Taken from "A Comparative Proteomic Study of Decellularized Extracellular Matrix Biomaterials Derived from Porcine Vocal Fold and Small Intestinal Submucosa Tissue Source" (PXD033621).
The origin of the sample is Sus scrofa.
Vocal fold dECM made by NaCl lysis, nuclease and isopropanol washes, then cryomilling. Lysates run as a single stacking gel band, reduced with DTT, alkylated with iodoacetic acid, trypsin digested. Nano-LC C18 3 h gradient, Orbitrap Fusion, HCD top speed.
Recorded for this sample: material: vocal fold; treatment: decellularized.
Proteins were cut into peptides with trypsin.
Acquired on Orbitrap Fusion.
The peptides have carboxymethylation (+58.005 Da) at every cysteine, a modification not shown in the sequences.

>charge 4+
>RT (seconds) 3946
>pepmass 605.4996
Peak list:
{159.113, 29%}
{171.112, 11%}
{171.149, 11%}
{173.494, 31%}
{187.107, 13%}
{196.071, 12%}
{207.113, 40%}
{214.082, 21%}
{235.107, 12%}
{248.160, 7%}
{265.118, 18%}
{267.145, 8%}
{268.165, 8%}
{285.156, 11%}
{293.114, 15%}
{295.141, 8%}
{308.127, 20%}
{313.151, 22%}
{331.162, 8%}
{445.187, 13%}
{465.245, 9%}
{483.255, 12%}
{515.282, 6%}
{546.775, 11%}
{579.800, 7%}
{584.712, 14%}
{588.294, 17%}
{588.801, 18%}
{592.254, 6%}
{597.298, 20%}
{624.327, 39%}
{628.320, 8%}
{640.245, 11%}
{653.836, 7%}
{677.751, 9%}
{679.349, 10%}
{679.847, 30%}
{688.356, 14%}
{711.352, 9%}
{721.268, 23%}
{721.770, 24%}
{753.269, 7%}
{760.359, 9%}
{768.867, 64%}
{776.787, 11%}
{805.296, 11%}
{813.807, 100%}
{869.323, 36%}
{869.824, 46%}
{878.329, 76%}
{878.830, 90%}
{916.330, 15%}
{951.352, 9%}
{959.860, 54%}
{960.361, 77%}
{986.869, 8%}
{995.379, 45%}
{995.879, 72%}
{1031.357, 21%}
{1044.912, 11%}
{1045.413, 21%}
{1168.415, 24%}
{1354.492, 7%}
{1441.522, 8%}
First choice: GSSVVAYEGQSWHDYCFHCK
Confidence in the match: confident
PTMs: only the fixed ones
Formula: C106H143N27O35S2
Calculated mass: 2417.9681 Da
Mass error: +0.5 ppm
Backbone bonds with an ion: 14 of 19
Precursor neutral mass: 2417.969 Da
Residues whose order the peaks leave open: G1-V4, G9-Q10, C19-K20
Ions assigned: 308.127 y2 +CK; 445.187 y3 +H; 592.254 y4 +F; 753.269 y5 +C; 916.330 y6 +Y; 1031.357 y7 +D; 1168.415 y8 +H; 584.712 y8++; 1354.492 y9 +W; 677.751 y9++; 1441.522 y10 +S; 721.268 y10++; 813.807 y12++ +GQ; 878.329 y13++ +E; 959.860 y14++ +Y; 640.245 y14+++; 995.379 y15++ +A; 1044.912 y16++ +V; 331.162 b4; 776.787 y11-NH3++; 805.296 y12-NH3++; 869.323 y13-H2O++; 951.352 y14-NH3++; 986.869 y15-NH3++; 214.082 b3-H2O; 313.151 b4-H2O; 483.255 b6-H2O; 159.113 int. SV-CO; 171.112 int. VA; 187.107 int. SV; 207.113 int. AY-CO; 235.107 int. AY; 265.118 int. YE-CO; 293.114 int. YE; 721.770 y10++ iso1; 869.824 y13-H2O++ iso1; 878.830 y13++ iso1; 960.361 y14++ iso1; 995.879 y15++ iso1; 1045.413 y16++ iso1